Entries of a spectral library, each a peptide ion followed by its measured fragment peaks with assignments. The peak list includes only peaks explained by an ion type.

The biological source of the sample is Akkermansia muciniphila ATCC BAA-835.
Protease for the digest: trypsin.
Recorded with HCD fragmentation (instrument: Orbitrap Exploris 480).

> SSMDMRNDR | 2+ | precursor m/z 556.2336
* (104.053, 17.6) = imm M
* (112.088, 7.0) = imm R-17
* (147.076, 10.7) = a2
* (175.072, 11.0) = b2
* (175.119, 45.1) = y1
* (346.168, 100.0) = y5(2+)
* (403.681, 6.3) = y6(2+)
* (404.186, 6.9) = y3
* (517.218, 9.3) = internal DMRN
* (543.260, 6.8) = y4-17
* (547.222, 21.3) = precursor-18(2+)
* (674.297, 15.0) = y5-17
* (789.327, 28.5) = y6-17
* (920.365, 16.6) = y7-17
* (937.348, 38.6) = b8
Estimated confidence: 99%

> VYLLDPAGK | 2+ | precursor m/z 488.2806
* (129.102, 40.8) = y1-18
* (136.076, 72.8) = imm Y
* (147.113, 5.0) = y1
* (204.134, 10.1) = y2
* (235.144, 78.9) = a2
* (245.129, 4.7) = b2-18
* (263.139, 37.5) = b2
* (354.214, 5.7) = y4-18
* (372.224, 100.0) = y4
* (376.223, 4.8) = b3
* (600.334, 39.4) = y6
* (713.418, 85.4) = y7
* (876.484, 28.3) = y8
Estimated confidence: 99%

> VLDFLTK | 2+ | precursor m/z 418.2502
* (120.081, 5.3) = imm F
* (129.102, 6.3) = y1-18
* (130.086, 2.6) = y1-17
* (147.113, 7.3) = y1
* (185.165, 67.9) = a2
* (213.160, 14.7) = b2
* (215.139, 3.1) = internal LT
* (229.119, 2.1) = internal LD
* (230.150, 4.8) = y2-18
* (233.165, 1.2) = internal FL-28
* (235.108, 5.1) = internal DF-28
* (248.160, 33.6) = y2
* (261.159, 1.8) = internal FL
* (263.102, 16.3) = internal DF
* (328.187, 2.9) = b3
* (343.234, 1.6) = y3-18
* (361.244, 14.1) = y3
* (368.717, 1.2) = y6(2+)
* (376.186, 21.9) = internal LDF
* (477.234, 8.4) = internal DFLT
* (489.272, 3.0) = internal LDFL
* (490.300, 1.6) = y4-18
* (508.313, 25.3) = y4
* (605.329, 5.9) = y5-18
* (623.339, 100.0) = y5
* (718.413, 3.4) = y6-18
* (736.423, 75.0) = y6
Estimated confidence: 99%